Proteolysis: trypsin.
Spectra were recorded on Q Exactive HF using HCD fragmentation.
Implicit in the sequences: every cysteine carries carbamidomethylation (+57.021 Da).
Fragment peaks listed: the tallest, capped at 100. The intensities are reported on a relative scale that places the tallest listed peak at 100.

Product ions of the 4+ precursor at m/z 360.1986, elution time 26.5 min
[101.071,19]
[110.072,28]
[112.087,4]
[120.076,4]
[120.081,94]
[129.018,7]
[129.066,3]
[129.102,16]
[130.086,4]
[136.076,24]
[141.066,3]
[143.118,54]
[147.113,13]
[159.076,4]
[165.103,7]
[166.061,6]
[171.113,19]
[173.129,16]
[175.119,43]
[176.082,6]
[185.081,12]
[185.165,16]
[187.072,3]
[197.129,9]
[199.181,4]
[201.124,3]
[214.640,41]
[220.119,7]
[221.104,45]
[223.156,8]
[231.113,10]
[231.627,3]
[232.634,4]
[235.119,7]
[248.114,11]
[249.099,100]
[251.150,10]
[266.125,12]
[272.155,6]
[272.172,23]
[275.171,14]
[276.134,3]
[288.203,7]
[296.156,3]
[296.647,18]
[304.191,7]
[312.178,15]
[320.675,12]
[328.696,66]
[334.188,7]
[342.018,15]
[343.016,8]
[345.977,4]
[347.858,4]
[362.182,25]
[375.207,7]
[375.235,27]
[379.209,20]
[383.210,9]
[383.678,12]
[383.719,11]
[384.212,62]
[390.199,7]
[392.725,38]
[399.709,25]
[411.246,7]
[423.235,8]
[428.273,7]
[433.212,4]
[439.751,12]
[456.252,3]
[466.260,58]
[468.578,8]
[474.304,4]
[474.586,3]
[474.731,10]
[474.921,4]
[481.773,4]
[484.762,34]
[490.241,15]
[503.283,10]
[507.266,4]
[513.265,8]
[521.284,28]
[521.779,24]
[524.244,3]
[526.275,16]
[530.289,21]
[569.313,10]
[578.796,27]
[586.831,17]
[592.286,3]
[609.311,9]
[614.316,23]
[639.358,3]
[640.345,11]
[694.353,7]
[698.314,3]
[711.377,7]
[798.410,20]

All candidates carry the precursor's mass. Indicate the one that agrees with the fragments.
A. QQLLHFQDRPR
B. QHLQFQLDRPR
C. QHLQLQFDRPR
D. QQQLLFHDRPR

QHLQFQLDRPR, option B.

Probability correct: 99%
Identified fragments: y1 at 175.119; y2 at 272.172; y3 at 428.273; y3 2+ at 214.640; y4 2+ at 272.155; y5 2+ at 328.696; y6 2+ at 392.725; y7 2+ at 466.260; y8 2+ at 530.289; y9 2+ at 586.831; b2 at 266.125; b3 at 379.209; b4 at 507.266; y3-NH3 at 411.246; y4-NH3 at 526.275; y5-NH3 at 639.358; y6-H2O 2+ at 383.719; y6-NH3 2+ at 384.212; y8-H2O 2+ at 521.284; y8-NH3 2+ at 521.779; b2-H2O at 248.114; b2-NH3 at 249.099; b3-NH3 at 362.182; b4-NH3 at 490.241; a1 at 101.071; int HL-CO at 223.156; int HL at 251.150; int QF at 276.134; immonium H at 110.072; immonium R-NH3 at 112.087; immonium F at 120.081